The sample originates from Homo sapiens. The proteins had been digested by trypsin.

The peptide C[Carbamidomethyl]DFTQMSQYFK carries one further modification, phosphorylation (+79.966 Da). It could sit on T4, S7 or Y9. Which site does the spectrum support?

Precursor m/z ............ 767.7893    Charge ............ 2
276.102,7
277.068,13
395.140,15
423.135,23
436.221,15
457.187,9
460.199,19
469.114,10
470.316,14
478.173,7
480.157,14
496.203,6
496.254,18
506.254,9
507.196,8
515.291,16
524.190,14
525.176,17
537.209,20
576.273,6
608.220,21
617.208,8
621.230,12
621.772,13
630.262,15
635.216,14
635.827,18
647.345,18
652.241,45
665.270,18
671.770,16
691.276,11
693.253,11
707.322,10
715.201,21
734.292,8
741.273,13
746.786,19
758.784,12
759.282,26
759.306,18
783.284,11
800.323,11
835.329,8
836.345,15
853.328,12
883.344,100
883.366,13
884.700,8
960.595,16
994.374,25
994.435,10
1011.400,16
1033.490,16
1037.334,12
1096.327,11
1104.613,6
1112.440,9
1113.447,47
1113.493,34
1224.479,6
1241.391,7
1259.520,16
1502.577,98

The assignment to Y9 agrees with y3 at 537.209 and y4 at 665.270, while the assignment to S7 does not. Supporting ion data: y3 at 537.209, b5 at 652.241 and y6 at 883.344. Fit: Y9, not T4. Site: Y9. Peptide: C[Carbamidomethyl]DFTQMSQY[Phospho]FK.

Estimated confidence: 0.99
Annotation: y6 = 883.344, b5 = 652.241, prec-NH3^2 = 759.282, y7-NH3 = 994.374, b3 = 423.135, y3 = 537.209, y4 = 665.270, y7 = 1011.400, y9 = 1259.520, y9^2 = 630.262, a3 = 395.140, b4 = 524.190, b5-NH3 = 635.216, prec-H2O^2 = 758.784, b6 = 783.284, y8 = 1112.440, y5-H2O = 734.292, b9 = 1241.391